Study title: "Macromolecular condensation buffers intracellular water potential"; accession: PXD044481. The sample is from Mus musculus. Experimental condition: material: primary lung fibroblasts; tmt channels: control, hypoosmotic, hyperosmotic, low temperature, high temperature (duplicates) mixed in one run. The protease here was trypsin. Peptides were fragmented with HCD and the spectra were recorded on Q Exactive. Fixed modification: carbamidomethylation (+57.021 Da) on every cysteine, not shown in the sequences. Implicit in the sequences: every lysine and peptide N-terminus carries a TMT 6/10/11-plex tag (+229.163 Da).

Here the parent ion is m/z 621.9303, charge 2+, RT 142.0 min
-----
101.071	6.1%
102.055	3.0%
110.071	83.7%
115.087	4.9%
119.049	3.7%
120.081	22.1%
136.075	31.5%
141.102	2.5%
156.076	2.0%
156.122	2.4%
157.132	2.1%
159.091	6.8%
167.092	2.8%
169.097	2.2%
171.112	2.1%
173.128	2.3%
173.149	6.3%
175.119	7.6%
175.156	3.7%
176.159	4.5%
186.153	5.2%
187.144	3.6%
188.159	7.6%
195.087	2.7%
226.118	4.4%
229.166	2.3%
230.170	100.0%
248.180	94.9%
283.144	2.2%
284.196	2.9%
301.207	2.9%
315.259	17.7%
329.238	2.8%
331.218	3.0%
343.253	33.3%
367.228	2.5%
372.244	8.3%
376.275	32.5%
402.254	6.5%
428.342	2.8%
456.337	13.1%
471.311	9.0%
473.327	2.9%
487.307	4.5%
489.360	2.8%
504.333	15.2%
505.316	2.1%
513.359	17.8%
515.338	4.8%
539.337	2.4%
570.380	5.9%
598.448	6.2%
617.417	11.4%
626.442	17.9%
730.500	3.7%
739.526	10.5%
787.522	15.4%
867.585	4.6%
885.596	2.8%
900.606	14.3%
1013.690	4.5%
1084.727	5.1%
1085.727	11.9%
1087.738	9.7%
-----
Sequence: LLGLLQK (prob. 80%); LLGILQK (prob. 15%)
Measured neutral mass: 1241.846 Da
Peaks accounted for for the leading candidate:
Q immonium 101.071
whole tag 230.170
LGL internal 284.196
a1 315.259
b1 343.253
y1 376.275
a2 428.342
b2 456.337
y2-NH3 487.307
y2 504.333
b3 513.359
a4 598.448
y3 617.417
b4 626.442
y4 730.500
b5 739.526
y5 787.522
b6 867.585
y6 900.606